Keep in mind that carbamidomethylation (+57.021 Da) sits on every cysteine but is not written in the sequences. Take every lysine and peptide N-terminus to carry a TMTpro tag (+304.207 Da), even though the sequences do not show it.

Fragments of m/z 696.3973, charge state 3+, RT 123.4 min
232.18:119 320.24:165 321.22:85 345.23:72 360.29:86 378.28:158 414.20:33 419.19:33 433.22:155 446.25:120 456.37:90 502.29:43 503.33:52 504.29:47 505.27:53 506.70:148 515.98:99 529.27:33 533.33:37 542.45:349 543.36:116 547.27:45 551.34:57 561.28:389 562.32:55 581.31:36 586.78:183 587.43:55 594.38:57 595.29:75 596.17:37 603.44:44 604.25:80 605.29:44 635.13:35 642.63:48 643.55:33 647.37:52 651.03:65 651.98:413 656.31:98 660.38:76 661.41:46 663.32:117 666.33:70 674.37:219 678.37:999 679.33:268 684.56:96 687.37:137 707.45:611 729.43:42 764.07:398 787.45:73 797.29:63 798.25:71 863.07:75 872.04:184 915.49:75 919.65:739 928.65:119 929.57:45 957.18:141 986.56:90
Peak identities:
232.18  y2 +GR
345.23  y3 +L
446.25  y4 +T
561.28  y5 +D
674.37  y6 +L
787.45  y7 +L
915.49  y8 +Q
986.56  y9 +A
529.27  y10^2 +A
433.22  b1 +Q
587.43  b3 +PG
729.43  b5 +AA
515.98  b8^2 +SLT
551.34  b9^2 +A
586.78  b10^2 +A
651.03  b11^2 +Q
707.45  b12^2 +L
764.07  b13^2 +L
872.04  b15^2 +DT
928.65  b16^2 +L
957.18  b17^2 +G
656.31  y6-H2O
542.45  b9-H2O^2
919.65  b16-H2O^2
502.29  a2
562.32  y5+i
Leading candidate: QPGAASLTAAQLLDTLGR
Certainty: 99%
Other contenders: nothing close
Mods: only the fixed ones
Formula: C84[13C]7H156N24[15N]2O29
Mass error: -0.3 ppm
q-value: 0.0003
Source protein: Protein FAM83H (FAM83H, Q6ZRV2)
Location: 808-825
Taxon: Homo sapiens
Neutral mass: 2086.170 Da
Order not shown by the fragments: P2-G3, S6-T8

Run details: organism=Homo sapiens. The sample: strain: HEK293; material: streptavidin pulldown of cell lysate; extract: biotinylated proteins (BASU proximity labelling, streptavidin enrichment); mixed conditions: ZIKV sfRNA-BoxB or control RNA motif, Zika virus or mock infection. Enzyme used for proteolysis: trypsin. Precursors were fragmented using CID; instrument: Q Exactive HF. The fragment scans are low resolution (about ±0.5 m/z).